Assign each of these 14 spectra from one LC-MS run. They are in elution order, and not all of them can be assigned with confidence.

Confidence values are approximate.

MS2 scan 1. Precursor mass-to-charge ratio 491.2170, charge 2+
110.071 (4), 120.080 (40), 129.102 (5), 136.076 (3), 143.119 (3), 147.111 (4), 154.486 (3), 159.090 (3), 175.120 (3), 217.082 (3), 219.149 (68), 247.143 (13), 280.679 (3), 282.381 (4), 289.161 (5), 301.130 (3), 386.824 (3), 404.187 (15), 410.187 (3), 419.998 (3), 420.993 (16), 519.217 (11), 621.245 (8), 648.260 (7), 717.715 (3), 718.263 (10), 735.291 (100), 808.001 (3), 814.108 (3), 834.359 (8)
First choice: FVSEDDRN
Certainty: 0.99
Molecular formula: C40H60N12O17 | Explained intensity: 78% | Source protein: Heat shock 70 kDa protein 4 (HSPA4, P34932) | Organism: Homo sapiens
Labelled peaks: 120.080 imm F; 217.082 int. SE; 219.149 a2; 247.143 b2; 289.161 y2; 404.187 y3; 519.217 y4; 648.260 y5; 718.263 y6-NH3; 735.291 y6; 834.359 y7

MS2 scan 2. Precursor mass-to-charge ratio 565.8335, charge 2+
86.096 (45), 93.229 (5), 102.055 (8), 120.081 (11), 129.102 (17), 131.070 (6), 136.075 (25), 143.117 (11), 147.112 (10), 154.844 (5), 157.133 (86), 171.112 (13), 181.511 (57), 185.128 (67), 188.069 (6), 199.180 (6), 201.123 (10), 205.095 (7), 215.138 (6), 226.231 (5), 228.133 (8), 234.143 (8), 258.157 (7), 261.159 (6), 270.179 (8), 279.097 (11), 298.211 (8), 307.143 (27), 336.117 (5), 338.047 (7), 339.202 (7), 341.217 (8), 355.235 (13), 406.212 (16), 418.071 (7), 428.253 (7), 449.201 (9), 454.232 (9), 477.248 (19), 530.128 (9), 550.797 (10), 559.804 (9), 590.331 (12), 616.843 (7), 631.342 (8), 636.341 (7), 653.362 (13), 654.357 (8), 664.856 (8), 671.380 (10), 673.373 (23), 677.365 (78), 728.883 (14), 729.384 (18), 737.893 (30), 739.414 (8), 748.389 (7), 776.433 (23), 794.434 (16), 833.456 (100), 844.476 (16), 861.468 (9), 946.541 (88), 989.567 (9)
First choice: AILGVSLAVC(cam)K
Certainty: 0.99
Molecular formula: C50H91N13O14S | Explained intensity: 57%
Labelled peaks: 86.096 imm L/I; 129.102 y1-H2O; 143.117 int. LG-CO; 147.112 y1; 157.133 a2; 171.112 int. LG; 185.128 b2; 201.123 int. SL; 270.179 int. LGV; 298.211 b3; 307.143 y2; 355.235 b4; 406.212 y3; 477.248 y4; 590.331 y5; 677.365 y6; 776.433 y7; 833.456 y8; 946.541 y9

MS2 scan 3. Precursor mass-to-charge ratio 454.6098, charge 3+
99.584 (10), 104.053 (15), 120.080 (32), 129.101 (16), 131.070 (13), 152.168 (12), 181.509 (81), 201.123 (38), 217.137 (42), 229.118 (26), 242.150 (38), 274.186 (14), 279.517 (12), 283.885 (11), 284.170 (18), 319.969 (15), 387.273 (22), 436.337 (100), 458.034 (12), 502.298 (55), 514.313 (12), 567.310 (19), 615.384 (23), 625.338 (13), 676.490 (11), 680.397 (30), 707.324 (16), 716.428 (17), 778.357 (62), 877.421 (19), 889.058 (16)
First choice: KIFGVTTLDIVR
Certainty: 0.90
Molecular formula: C63H108N16O17 | Explained intensity: 20% | Source protein: Malate dehydrogenase, mitochondrial (MDH2, P40926) | Organism: Homo sapiens
Labelled peaks: 120.080 imm F; 274.186 y2; 387.273 y3; 502.298 y4; 615.384 y5; 716.428 y6

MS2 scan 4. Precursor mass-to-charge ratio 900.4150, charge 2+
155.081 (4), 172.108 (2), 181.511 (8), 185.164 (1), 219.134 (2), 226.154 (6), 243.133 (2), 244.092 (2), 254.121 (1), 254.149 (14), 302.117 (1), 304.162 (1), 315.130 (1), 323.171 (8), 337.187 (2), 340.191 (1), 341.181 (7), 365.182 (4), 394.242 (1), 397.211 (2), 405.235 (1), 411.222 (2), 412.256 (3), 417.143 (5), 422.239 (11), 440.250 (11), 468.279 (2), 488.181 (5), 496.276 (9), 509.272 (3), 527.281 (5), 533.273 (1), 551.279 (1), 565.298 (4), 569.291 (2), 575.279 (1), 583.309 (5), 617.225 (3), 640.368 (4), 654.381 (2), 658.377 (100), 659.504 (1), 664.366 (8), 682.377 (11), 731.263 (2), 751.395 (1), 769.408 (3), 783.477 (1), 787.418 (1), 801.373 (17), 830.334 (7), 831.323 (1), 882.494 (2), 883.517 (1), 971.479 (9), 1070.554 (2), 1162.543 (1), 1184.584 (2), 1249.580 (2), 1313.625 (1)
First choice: EDISQNKDESSLSMSK picked at isotope +2
Certainty: 0.45
Labelled peaks: 365.182 y3; 565.298 y5

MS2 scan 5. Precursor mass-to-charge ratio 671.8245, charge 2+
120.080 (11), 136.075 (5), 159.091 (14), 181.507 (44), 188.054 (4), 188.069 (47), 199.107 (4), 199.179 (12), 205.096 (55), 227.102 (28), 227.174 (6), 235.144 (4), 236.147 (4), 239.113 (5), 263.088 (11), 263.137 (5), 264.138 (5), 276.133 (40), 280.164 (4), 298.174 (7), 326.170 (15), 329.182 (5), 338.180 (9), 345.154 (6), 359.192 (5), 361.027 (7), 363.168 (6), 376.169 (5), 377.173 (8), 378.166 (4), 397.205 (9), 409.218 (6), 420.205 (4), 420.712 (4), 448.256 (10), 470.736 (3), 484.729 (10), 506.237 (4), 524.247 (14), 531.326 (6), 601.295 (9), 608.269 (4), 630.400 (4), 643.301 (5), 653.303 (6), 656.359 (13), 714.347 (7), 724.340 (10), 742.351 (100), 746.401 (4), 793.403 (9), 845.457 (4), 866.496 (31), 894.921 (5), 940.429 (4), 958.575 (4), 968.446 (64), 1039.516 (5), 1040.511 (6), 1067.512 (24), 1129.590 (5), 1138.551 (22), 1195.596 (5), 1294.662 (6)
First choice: THVADFAPEVAW
Certainty: 0.99
Molecular formula: C63H87N15O18 | Explained intensity: 59% | Source protein: Bifunctional glutamate/proline--tRNA ligase (EPRS1, P07814) | Organism: Homo sapiens
Labelled peaks: 120.080 imm F; 159.091 imm W; 199.107 int. PE-CO; 205.096 y1; 227.102 int. PE; 239.113 b2; 276.133 y2; 326.170 int. PEV; 338.180 b3; 397.205 int. APEV; 409.218 b4; 420.205 b8^2+; 484.729 b9^2+; 506.237 b5-H2O; 524.247 b5; 601.295 y5; 653.303 b6-H2O; 724.340 b7-H2O; 742.351 b7; 968.446 b9; 1039.516 a10; 1040.511 a10 isotope; 1067.512 b10; 1138.551 b11

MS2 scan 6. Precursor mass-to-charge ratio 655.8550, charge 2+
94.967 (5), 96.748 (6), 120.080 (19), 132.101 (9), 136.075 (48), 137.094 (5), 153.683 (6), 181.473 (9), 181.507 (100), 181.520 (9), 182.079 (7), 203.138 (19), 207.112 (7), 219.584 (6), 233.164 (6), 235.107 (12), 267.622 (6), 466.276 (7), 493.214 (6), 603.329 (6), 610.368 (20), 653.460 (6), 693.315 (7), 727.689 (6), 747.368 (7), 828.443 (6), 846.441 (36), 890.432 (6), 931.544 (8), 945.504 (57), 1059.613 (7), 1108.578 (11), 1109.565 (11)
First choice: KTVTAMDVVYAL
Certainty: 0.85
Molecular formula: C59H99N13O18S | Explained intensity: 43% | Source protein: Histone H4 (H4C1, P62805) | Organism: Homo sapiens
Labelled peaks: 132.101 y1; 136.075 imm Y; 203.138 y2; 207.112 int. YA-CO; 235.107 int. YA; 747.368 b7; 846.441 b8; 945.504 b9; 1108.578 b10

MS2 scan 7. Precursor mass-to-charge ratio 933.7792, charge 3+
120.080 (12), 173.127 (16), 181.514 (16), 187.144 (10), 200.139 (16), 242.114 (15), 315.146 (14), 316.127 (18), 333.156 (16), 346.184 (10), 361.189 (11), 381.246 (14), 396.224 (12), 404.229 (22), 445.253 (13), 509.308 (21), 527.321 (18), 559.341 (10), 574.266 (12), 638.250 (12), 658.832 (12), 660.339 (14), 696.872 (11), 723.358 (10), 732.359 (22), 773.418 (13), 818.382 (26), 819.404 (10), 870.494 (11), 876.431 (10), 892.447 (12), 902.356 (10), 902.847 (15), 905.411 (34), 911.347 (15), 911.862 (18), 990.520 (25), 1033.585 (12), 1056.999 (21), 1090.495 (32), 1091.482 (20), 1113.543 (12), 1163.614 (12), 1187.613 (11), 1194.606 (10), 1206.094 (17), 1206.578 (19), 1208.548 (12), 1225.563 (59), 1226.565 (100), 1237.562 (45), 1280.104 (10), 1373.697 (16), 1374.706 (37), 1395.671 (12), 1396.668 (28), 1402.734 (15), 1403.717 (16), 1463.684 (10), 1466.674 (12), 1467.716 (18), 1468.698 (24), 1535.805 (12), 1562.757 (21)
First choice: SGPFGQIFRPDNFVFGQSGAGNN(deam)WAK
Certainty: 0.60
Not ruled out: SGPFGQIFRPDNFVFGQSGAGN(deam)NWAK - 0.25
Positional isomers that this scan does not fully resolve.
Labelled peaks, assuming the first: 120.080 imm F; 200.139 y2-H2O; 242.114 b3; 333.156 int. FGQ; 361.189 int. NFV; 404.229 y3; 574.266 b6; 658.832 b12^2+; 723.358 b13-H2O^2+; 732.359 b13^2+; 818.382 y8; 905.411 y9; 990.520 b9; 1056.999 y19^2+; 1090.495 y11; 1113.543 y20^2+; 1206.094 y22^2+; 1237.562 y12; 1466.674 y14-NH3

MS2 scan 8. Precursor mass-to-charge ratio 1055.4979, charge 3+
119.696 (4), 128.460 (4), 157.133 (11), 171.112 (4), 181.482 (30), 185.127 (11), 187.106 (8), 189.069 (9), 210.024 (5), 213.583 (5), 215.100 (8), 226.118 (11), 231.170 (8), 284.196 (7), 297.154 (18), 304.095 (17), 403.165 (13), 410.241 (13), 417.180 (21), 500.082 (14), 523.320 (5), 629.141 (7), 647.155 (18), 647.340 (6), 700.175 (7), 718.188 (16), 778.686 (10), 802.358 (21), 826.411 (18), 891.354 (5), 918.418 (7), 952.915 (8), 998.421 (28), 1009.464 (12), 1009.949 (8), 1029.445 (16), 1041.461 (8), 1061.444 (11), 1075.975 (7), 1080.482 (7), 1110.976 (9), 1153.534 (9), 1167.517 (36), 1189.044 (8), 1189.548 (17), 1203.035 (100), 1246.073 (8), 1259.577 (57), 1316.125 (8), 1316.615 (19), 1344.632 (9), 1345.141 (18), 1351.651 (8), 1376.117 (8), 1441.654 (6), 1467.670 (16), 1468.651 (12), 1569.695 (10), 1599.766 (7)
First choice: AIVDC(cam)GFEHPSEVQHEC(cam)IPQAILGMDVL
Certainty: 0.90
Molecular formula: C137H214N36O44S3 | Explained intensity: 59%
Labelled peaks: 157.133 a2; 171.112 int. LG; 185.127 b2; 187.106 int. VD-CO; 189.069 int. GM; 215.100 int. VD; 226.118 int. PQ; 231.170 y2; 284.196 b3; 297.154 int. PQA; 304.095 int. GMD; 403.165 int. EC(cam)I; 410.241 int. IPQA; 417.180 int. LGMD; 523.320 int. PQAIL; 647.340 y6; 918.418 b16^2+; 998.421 b17^2+; 1029.445 b9; 1167.517 b20^2+; 1203.035 b21^2+; 1259.577 b22^2+; 1316.125 b23^2+; 1344.632 b24^2+; 1345.141 b24^2+ isotope; 1441.654 b13; 1467.670 b26^2+; 1569.695 b14

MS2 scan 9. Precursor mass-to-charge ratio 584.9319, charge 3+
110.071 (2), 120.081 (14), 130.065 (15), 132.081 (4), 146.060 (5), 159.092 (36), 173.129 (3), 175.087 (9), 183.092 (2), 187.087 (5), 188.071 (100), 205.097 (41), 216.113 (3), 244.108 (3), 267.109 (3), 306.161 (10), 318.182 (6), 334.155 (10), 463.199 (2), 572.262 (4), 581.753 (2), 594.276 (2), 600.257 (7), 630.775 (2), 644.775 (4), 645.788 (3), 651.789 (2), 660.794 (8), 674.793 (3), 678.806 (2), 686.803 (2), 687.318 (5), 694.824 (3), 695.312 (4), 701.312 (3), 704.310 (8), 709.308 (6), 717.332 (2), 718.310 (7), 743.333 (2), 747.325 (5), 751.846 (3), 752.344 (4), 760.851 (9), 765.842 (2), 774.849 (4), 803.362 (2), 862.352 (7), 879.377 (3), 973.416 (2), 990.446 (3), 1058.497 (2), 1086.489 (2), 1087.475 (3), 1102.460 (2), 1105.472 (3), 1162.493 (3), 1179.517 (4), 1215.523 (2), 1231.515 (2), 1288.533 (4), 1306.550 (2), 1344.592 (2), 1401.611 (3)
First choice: not identified

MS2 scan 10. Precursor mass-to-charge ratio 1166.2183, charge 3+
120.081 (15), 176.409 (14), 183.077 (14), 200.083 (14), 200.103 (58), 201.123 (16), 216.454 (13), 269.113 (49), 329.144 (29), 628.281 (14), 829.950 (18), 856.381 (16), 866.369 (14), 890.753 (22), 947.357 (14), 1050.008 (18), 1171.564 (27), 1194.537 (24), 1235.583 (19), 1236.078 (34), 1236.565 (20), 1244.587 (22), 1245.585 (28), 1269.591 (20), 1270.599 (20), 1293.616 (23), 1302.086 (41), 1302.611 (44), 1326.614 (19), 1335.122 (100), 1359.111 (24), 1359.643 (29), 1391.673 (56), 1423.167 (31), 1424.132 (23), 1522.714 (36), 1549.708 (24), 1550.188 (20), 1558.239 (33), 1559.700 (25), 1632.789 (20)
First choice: AQELDALDNSHPIEVSVGHPSEVDEIFDAISY
Certainty: 0.90
Molecular formula: C153H230N38O56 | Explained intensity: 49%
Labelled peaks: 120.081 imm F; 183.077 b2-NH3; 200.103 b2; 201.123 int. IS; 269.113 y2; 329.144 b3; 1171.564 y10; 1194.537 b11; 1270.599 b24^2+; 1326.614 b25-NH3^2+; 1335.122 b25^2+; 1391.673 b26^2+; 1522.714 b28^2+; 1549.708 b29-NH3^2+; 1558.239 b29^2+; 1632.789 b15

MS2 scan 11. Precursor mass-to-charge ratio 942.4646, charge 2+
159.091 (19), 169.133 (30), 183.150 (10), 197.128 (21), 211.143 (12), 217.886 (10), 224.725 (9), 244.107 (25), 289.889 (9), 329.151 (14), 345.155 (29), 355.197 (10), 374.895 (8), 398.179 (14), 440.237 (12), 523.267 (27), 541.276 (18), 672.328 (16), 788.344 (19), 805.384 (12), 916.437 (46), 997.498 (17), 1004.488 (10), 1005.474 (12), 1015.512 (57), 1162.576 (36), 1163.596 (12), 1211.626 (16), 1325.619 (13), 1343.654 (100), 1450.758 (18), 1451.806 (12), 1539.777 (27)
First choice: WGTPVPLEGFEDKVFY
Certainty: 0.90
Molecular formula: C92H126N18O25 | Explained intensity: 51% | Source protein: Methionine--tRNA ligase, cytoplasmic (MARS1, P56192) | Organism: Homo sapiens
Labelled peaks: 159.091 imm W; 169.133 int. PV-CO; 183.150 int. PL-CO; 197.128 int. PV; 211.143 int. PL; 244.107 b2; 329.151 y2; 345.155 b3; 355.197 int. GTPV; 523.267 b5-H2O; 541.276 b5; 672.328 y11^2+; 1343.654 y11; 1539.777 y13

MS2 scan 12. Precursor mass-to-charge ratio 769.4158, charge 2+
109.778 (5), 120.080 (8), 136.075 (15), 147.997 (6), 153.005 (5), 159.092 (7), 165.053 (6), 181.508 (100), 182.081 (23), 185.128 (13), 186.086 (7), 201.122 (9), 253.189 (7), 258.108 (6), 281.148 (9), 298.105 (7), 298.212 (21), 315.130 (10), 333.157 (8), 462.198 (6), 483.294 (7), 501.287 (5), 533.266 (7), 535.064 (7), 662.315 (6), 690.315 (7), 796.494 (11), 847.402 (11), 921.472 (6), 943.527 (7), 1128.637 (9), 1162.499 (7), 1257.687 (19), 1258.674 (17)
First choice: LALIGQSLFGQEVY
Certainty: 0.90
Molecular formula: C72H112N16O21 | Explained intensity: 38% | Source protein: Mitochondrial 10-formyltetrahydrofolate dehydrogenase (ALDH1L2, Q3SY69) | Organism: Homo sapiens
Labelled peaks: 120.080 imm F; 136.075 imm Y; 182.081 y1; 185.128 b2; 281.148 y2; 298.212 b3; 315.130 int. GQE; 333.157 int. FGQ; 462.198 int. FGQE; 796.494 b8; 1128.637 b11; 1257.687 b12

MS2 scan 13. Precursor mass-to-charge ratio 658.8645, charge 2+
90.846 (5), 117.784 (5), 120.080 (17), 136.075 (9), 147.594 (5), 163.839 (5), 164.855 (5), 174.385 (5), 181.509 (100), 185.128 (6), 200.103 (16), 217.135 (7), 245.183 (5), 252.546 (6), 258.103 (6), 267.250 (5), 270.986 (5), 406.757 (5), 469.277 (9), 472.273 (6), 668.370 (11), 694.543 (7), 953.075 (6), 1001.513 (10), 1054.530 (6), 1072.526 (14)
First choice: AQLGVQAFADALL
Certainty: 0.90
Molecular formula: C60H97N15O18 | Explained intensity: 31% | Source protein: T-complex protein 1 subunit zeta (CCT6A, P40227) | Organism: Homo sapiens
Labelled peaks: 120.080 imm F; 200.103 b2; 245.183 y2; 469.277 b5; 668.370 b7; 1001.513 b10; 1054.530 b11-H2O; 1072.526 b11

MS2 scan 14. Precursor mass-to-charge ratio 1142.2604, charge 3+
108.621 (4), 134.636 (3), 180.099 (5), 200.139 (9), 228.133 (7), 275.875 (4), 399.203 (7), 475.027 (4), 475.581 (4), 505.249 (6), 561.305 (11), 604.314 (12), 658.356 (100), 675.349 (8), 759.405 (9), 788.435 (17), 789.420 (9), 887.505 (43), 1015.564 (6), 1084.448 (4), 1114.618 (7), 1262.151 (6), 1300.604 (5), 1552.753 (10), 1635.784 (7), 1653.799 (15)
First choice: NIPPYFVALVPQEEELDDQKIQVTPPGFQL
Certainty: 0.60
Labelled peaks: 200.139 a2; 228.133 b2; 399.203 int. PPGF; 505.249 int. PPYF; 561.305 y5; 604.314 int. PPYFV; 658.356 y6; 675.349 int. PPYFVA; 759.405 y7; 1015.564 b9; 1114.618 b10; 1262.151 y22^2+

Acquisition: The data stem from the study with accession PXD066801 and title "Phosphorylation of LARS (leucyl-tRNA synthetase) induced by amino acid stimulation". The sample was sourced from Homo sapiens. Protease: trypsin. Recorded on Orbitrap Eclipse.